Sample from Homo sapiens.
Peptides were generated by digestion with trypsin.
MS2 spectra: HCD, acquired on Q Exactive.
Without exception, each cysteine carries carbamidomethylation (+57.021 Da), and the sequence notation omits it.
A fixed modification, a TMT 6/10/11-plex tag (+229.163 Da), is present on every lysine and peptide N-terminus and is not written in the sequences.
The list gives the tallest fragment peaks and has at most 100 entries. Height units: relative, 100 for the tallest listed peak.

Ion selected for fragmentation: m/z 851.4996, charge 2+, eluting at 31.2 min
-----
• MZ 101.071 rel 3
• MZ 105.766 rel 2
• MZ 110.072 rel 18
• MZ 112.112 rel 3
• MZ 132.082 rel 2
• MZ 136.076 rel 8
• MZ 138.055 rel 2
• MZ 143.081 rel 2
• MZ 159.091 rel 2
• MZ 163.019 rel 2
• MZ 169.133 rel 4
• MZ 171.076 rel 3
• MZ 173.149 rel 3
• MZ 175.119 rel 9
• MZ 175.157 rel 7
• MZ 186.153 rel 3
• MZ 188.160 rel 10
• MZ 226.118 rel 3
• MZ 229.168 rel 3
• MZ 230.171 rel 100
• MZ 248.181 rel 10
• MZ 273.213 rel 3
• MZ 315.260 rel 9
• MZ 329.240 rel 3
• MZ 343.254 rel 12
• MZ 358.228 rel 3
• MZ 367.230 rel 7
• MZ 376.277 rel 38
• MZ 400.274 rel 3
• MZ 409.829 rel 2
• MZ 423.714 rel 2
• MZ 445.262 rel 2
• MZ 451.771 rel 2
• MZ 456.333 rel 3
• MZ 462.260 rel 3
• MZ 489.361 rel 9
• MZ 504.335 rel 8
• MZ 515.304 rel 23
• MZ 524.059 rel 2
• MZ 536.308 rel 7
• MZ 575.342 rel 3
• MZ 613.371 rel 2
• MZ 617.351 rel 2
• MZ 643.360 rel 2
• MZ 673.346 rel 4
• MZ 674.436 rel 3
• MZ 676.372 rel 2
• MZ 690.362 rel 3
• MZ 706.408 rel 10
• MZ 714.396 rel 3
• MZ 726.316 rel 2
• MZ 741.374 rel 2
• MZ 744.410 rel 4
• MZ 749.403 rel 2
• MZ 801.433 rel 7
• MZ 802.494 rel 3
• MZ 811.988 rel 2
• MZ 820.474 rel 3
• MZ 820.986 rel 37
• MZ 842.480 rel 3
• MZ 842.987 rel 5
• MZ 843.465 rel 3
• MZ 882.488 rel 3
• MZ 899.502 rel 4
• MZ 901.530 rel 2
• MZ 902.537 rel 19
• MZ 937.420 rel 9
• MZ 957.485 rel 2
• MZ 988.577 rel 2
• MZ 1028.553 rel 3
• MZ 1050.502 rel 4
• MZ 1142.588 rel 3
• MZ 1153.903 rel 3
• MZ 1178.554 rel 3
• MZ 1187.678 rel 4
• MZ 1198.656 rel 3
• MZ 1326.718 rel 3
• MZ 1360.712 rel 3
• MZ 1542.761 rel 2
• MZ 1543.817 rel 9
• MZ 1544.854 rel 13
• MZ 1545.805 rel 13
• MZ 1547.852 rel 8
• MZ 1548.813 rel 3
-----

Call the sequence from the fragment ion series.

The uncharged mass of the precursor at m/z 851.4996 (2+) is 1700.985 Da.

y ladder as read from the C-terminus, with water plus a proton (19.018) as the base:
y1 376.277: +357.259 = K(+229.16)
y2 489.361: +113.084 = L/I
y4 674.436: +185.075 = a gap (could be A + N, or G + Q, in either order)
y5 802.494: +128.058 = Q
y? 1187.678: +385.184 = a gap of unknown composition
End of the y ladder to MH+: 514.31 = a gap (could be E + R, or V + W, after taking off the terminal +229.16, in either order)

b series, read from the N-terminus, starting from a proton (1.007):
b1 343.254: +342.247 = L/I with the terminal +229.16
b2 400.274: +57.020 = G
b3 515.304: +115.030 = D
b4 643.360: +128.056 = Q
b5 714.396: +71.036 = A
b6 801.433: +87.037 = S
b8 1028.553: +227.120 = a gap (could be A + R, or L/I + N, or Q + V, in either order)
b9 1142.588: +114.035 = N
b11 1326.718: +184.130 = a gap (could be A + L/I, in either order)
Gap from the last b ion to MH+ - H2O: 357.26 = K(+229.16)

Given the precursor mass, the b ion at 801.433 and the y ion at 802.494 break bonds that are 99.07 apart: V
Given the precursor mass, the b ion at 1142.588 and the y ion at 489.361 break bonds that are 71.05 apart: A

The sequence assigned to this spectrum is IGDQASVQNALK, and its computed mass is 1700.983 Da. The ladders do not distinguish L from I.

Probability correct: 0.99
Interpreted peaks: 230.171 is cleaved tag; 376.277 is y1; 515.304 is b3; 343.254 is b1; 315.260 is a1; 489.361 is y2; 801.433 is b6; 842.987 is precursor-17^2; 1187.678 is y9; 714.396 is b5; 1028.553 is b8; 101.071 is imm Q; 882.488 is b7-18; 400.274 is b2; 674.436 is y4; 1326.718 is b11; 802.494 is y5; 842.480 is precursor-18^2; 1142.588 is b9; 643.360 is b4